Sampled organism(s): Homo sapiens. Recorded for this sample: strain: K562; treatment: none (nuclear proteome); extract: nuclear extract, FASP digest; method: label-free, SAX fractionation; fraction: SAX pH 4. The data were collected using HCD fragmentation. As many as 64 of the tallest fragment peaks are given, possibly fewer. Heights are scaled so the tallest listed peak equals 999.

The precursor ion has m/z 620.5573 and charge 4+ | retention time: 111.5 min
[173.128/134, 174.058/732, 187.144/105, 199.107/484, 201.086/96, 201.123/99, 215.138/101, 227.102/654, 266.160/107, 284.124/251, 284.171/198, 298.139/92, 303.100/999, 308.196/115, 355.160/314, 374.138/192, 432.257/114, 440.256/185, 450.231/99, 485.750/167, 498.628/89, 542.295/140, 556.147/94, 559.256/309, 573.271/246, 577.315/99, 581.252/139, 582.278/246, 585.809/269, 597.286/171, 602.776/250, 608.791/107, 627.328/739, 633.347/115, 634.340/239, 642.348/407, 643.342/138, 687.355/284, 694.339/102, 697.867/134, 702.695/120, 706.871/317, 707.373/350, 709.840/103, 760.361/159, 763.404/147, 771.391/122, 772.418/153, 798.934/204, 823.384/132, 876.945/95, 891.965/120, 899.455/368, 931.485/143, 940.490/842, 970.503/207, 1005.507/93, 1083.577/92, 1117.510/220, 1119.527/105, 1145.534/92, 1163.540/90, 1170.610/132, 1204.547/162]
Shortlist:
#1 (ac)-MEAPEPGEALELSLAGAHGHGVHK (confidence 0.99)
Molecular formula: C107H167N31O35S | Theoretical neutral mass: 2478.1962 Da | Precursor error: +1.6 ppm | Bonds covered: 17 of 23 | Taxon: Homo sapiens | Stretches of unproven order: P4-E5, G7-E8, A9-L10, G16-A17, G21-V22, H23-K24
Explained peaks: [(173.13, "internal-LS-CO"), (174.06, "b1"), (199.11, "internal-PE-CO"), (201.09, "internal-EA"), (201.12, "internal-LS"), (227.10, "internal-PE"), (266.16, "y2-H2O"), (284.12, "internal-EPG"), (284.17, "y2"), (298.14, "internal-EAP"), (303.10, "b2"), (355.16, "internal-PGEA"), (374.14, "b3"), (440.26, "y4"), (450.23, "y9(2+)"), (485.75, "y10(2+)"), (542.30, "y11(2+)"), (577.32, "y5"), (581.25, "internal-PEPGEA"), (585.81, "y12(2+)"), (597.29, "internal-PGEALE"), (627.33, "y19(3+)"), (633.35, "y13-H2O(2+)"), (634.34, "y6"), (642.35, "y13(2+)"), (697.87, "y14-H2O(2+)"), (702.70, "y21(3+)"), (706.87, "y14(2+)"), (707.37, "y14(2+)+i"), (771.39, "y7"), (798.93, "y16(2+)"), (891.97, "y18(2+)"), (899.46, "y9"), (931.49, "y19-H2O(2+)"), (940.49, "y19(2+)"), (970.50, "y10"), (1083.58, "y11"), (1170.61, "y12")]
Probable second peptide in the scan: AHLDHIPDYTPPLLTTISPEQESDERK (5+), giving y3 432.26, b6 687.36, y9 1117.51, b10 1163.54, y10 1204.55